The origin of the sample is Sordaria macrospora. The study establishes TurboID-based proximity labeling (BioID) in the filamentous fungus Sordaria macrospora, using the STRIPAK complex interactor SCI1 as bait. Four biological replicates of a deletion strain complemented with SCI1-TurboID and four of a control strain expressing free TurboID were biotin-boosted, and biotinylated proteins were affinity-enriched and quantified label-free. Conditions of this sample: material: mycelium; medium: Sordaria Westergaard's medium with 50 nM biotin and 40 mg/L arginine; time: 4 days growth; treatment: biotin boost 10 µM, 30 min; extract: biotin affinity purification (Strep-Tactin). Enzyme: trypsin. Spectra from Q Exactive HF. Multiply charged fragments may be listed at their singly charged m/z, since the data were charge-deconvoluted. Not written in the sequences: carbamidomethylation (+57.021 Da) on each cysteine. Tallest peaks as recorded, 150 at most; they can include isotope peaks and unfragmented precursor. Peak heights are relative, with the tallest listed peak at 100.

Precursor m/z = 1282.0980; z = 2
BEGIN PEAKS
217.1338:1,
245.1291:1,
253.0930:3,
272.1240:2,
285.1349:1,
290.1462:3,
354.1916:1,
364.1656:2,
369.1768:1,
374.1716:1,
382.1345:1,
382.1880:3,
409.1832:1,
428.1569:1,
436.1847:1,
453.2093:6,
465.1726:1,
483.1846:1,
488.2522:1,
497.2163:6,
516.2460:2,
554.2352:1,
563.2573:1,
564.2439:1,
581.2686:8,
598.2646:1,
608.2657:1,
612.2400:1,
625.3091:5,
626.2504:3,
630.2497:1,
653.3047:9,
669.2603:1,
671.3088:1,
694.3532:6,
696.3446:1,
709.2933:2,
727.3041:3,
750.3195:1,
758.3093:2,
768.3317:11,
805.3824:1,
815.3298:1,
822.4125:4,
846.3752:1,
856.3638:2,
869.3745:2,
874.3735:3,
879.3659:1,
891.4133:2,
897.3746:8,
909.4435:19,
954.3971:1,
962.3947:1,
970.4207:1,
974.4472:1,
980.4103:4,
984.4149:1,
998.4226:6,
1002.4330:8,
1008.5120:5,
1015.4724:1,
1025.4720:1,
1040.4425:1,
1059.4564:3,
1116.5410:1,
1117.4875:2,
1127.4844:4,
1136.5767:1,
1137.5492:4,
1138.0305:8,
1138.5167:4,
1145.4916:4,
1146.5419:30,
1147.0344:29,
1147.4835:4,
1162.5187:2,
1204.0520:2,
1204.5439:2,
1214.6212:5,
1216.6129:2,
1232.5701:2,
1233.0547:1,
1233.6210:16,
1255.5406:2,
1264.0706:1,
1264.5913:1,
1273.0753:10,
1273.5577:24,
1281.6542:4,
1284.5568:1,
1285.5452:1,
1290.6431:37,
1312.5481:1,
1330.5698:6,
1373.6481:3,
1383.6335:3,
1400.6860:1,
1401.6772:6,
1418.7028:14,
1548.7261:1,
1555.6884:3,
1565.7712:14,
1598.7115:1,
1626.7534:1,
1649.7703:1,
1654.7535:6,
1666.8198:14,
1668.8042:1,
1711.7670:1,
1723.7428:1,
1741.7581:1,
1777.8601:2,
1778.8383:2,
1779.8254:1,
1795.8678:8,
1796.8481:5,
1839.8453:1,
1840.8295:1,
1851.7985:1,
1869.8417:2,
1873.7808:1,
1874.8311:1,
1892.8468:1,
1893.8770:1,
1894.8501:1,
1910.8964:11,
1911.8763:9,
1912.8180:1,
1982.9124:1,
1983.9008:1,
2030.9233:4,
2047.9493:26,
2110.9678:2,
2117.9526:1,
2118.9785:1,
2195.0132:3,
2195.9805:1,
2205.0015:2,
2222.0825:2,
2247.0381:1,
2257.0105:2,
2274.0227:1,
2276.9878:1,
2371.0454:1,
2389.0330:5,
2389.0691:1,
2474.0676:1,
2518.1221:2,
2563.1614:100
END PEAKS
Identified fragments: 217.1338: internal PF-CO; 245.1291: internal PF; 253.0930: internal HD; 272.1240: b(3); 285.1349: internal FH; 290.1462: y(2); 369.1768: b(4); 382.1345: internal HDE; 382.1880: internal PFH; 436.1847: y(3)-NH3; 453.2093: y(3); 483.1846: internal HDET; 488.2522: a(5); 497.2163: internal DPFH; 516.2460: b(5); 563.2573: y(4)-H2O; 564.2439: y(4)-NH3; 581.2686: y(4); 625.3091: a(6); 653.3047: b(6); 694.3532: y(5); 727.3041: internal PFHDET; 750.3195: b(7)-H2O; 768.3317: b(7); 805.3824: y(6)-NH3; 822.4125: y(6); 869.3745: a(8); 879.3659: b(8)-H2O; 897.3746: b(8); 909.4435: y(7); 970.4207: a(9); 980.4103: b(9)-H2O; 998.4226: b(9); 1008.5120: y(8); 1015.4724: y(17)-H2O²⁺; 1127.4844: b(10)-H2O; 1136.5767: y(9); 1138.0305: y(19)-NH3²⁺; 1145.4916: b(10); 1146.5419: y(19)²⁺; 1147.0344: y(19)²⁺+i; 1204.0520: y(20)²⁺; 1204.5439: y(20)²⁺+i; 1232.5701: y(21)²⁺; 1233.6210: y(10); 1255.5406: b(11)-H2O; 1273.5577: b(11); 1290.6431: y(11); 1330.5698: b(12); 1400.6860: y(12)-H2O; 1401.6772: y(12)-NH3; 1418.7028: y(12); 1555.6884: b(14); 1565.7712: y(13); 1626.7534: a(15); 1654.7535: b(15); 1666.8198: y(14); 1777.8601: y(15)-H2O; 1778.8383: y(15)-NH3; 1795.8678: y(15); 1869.8417: b(17); 1893.8770: y(16)-NH3; 1910.8964: y(16); 1982.9124: b(18); 1983.9008: b(18)+i; 2030.9233: y(17)-NH3; 2047.9493: y(17); 2110.9678: b(19); 2195.0132: y(18); 2257.0105: b(20)-NH3; 2371.0454: b(21)-H2O; 2389.0691: b(21)
Possible sequences:
1. VGDPFHDETFQGPQVSQLQYDR [99%]
Mods: none; Elemental formula: C113H163N31O38; Calculated monoisotopic mass: 2562.1775 Da; Mass error: +1.5 ppm; Measured neutral mass: 2562.181 Da; Order not fixed by the main ion series: none